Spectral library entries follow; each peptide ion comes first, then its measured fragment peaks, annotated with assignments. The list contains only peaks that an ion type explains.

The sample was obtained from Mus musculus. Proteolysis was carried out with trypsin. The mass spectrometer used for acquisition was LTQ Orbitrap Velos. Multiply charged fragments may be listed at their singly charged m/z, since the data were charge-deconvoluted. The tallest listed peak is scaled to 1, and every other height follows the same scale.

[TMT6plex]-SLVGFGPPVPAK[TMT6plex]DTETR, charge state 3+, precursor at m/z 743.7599
<pre>
120.081 -> 0.02 = F immonium
175.119 -> 0.02 = y1
230.170 -> 0.04 = tag ion
276.168 -> 0.06 = y2
317.203 -> 0.01 = b1
430.285 -> 0.02 = b2
506.260 -> 0.04 = y4
529.356 -> 0.03 = b3
586.377 -> 0.02 = b4
733.443 -> 0.02 = b5
790.468 -> 0.13 = b6
957.034 -> 0.01 = y16++
977.562 -> 0.03 = b15++
1083.655 -> 0.01 = b9
1146.637 -> 0.12 = y8
1439.811 -> 0.03 = y11
1496.833 -> 0.01 = y12
1700.919 -> 0.02 = y14
1724.018 -> 0.04 = b13
2229.271 -> 1.00 = p
</pre>
Chance of being right: 0.99

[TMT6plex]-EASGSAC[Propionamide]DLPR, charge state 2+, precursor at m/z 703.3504
<pre>
112.087 -> 0.06 = R-NH3 immonium
158.093 -> 0.06 = y1-NH3
175.119 -> 0.42 = y1
230.171 -> 0.66 = tag ion
255.146 -> 0.58 = y2-NH3
272.173 -> 0.37 = y2
290.082 -> 0.09 = int C[Propionamide]D
331.219 -> 0.19 = a1
359.214 -> 0.33 = b1
368.234 -> 0.05 = y3-NH3
385.257 -> 1.00 = y3
402.258 -> 0.06 = a2
430.251 -> 0.12 = b2
517.284 -> 0.09 = b3
574.304 -> 0.12 = b4
643.329 -> 0.05 = b5-H2O
661.337 -> 0.21 = b5
694.345 -> 0.05 = p-H2O++
732.376 -> 0.32 = b6
906.421 -> 0.04 = b7
976.460 -> 0.15 = y9
1021.451 -> 0.98 = b8
1047.491 -> 0.28 = y10
1134.528 -> 0.05 = b9
1405.692 -> 0.97 = p
</pre>
Chance of being right: 0.99

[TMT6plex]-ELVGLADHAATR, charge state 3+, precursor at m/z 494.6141
<pre>
110.071 -> 0.64 = H immonium
158.093 -> 0.06 = y1-NH3
175.119 -> 0.26 = y1
225.099 -> 0.06 = int DH-CO
230.171 -> 0.10 = tag ion
253.094 -> 0.05 = int DH
276.167 -> 0.04 = y2
324.130 -> 0.04 = int ADH
347.205 -> 0.28 = y3
359.214 -> 0.12 = b1
418.242 -> 0.71 = y4
472.298 -> 0.38 = b2
555.301 -> 0.72 = y5
571.366 -> 0.20 = b3
628.389 -> 1.00 = b4
670.328 -> 0.42 = y6
741.366 -> 0.11 = y7
812.506 -> 0.12 = b6
854.453 -> 0.05 = y8
911.473 -> 0.18 = y9
927.538 -> 0.57 = b7
1036.604 -> 0.06 = a8
1064.597 -> 0.08 = b8
</pre>
Chance of being right: 0.99

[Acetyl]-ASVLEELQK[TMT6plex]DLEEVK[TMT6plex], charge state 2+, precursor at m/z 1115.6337
<pre>
201.086 -> 0.20 = b2
230.169 -> 1.00 = tag ion
243.134 -> 0.14 = int LE
272.160 -> 0.15 = a3
282.143 -> 0.53 = b3-H2O
300.154 -> 0.73 = b3
372.173 -> 0.10 = int LEE
376.274 -> 0.59 = y1
413.238 -> 0.46 = b4
475.343 -> 0.27 = y2
542.279 -> 0.12 = b5
601.349 -> 0.06 = int QK[TMT6plex]D
604.384 -> 0.24 = y3
733.430 -> 0.09 = y4
780.471 -> 0.14 = y9++
846.510 -> 0.31 = y5
961.534 -> 0.29 = y6
1059.108 -> 0.07 = y14++
1318.783 -> 0.25 = y7
1446.852 -> 0.14 = y8
1559.943 -> 0.08 = y9
1755.913 -> 0.06 = b13
1931.097 -> 0.10 = y12
2230.251 -> 0.64 = p
</pre>
Chance of being right: 0.99

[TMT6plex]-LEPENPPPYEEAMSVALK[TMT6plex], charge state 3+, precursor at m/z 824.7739
<pre>
230.171 -> 0.08 = tag ion
376.277 -> 0.28 = y1
472.299 -> 0.10 = b2
487.220 -> 0.04 = int PPYE
489.362 -> 0.26 = y2
560.399 -> 0.39 = y3
584.271 -> 0.09 = int PPPYE
659.467 -> 0.13 = y4
698.395 -> 0.07 = b4
713.318 -> 0.11 = int PPPYEE
746.500 -> 0.26 = y5
812.438 -> 1.00 = b5
877.546 -> 0.07 = y6
909.488 -> 0.16 = b6
1563.837 -> 0.07 = y12
1660.886 -> 0.04 = y13
</pre>
Chance of being right: 0.99